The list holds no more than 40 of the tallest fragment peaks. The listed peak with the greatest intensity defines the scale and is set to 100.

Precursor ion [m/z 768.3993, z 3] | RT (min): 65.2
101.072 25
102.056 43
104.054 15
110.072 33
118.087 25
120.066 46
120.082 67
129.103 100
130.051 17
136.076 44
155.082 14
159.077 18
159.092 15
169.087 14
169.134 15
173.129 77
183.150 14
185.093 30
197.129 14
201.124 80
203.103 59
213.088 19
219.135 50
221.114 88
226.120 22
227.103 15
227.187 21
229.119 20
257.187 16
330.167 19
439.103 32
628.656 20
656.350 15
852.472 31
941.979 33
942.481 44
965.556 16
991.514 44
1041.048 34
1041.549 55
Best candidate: NQLRGSPVLGSSASFGSGPGVETV, 60%
Observed mass: 2302.176 Da
Peak labels:
101.072 25 Imm-Q
102.056 43 Imm-E
104.054 15 ?
110.072 33 ?
118.087 25 y1
120.066 46 ?
120.082 67 Imm-F
129.103 100 ?
130.051 17 ?
136.076 44 ?
155.082 14 ?
159.077 18 ?
159.092 15 ?
169.087 14 ?
169.134 15 ?
173.129 77 ?
183.150 14 ?
185.093 30 ?
197.129 14 ?
201.124 80 y2-H2O
203.103 59 ?
213.088 19 ?
219.135 50 y2
221.114 88 ?
226.120 22 ?
227.103 15 ?
227.187 21 ?
229.119 20 ?
257.187 16 ?
330.167 19 y3-H2O
439.103 32 ?
628.656 20 ?
656.350 15 b6
852.472 31 b8
941.979 33 ?
942.481 44 ?
965.556 16 b9
991.514 44 ?
1041.048 34 ?
1041.549 55 ?

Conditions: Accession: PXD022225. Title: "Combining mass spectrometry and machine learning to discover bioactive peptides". Biological source: Mus musculus. Conditions of this sample: material: brain; strain: C57BL/KS; genotype: Lepr db/+; health: lean control; time: age 15 weeks. No enzymatic digestion preceded the measurement of these peptides. Fragmented by HCD.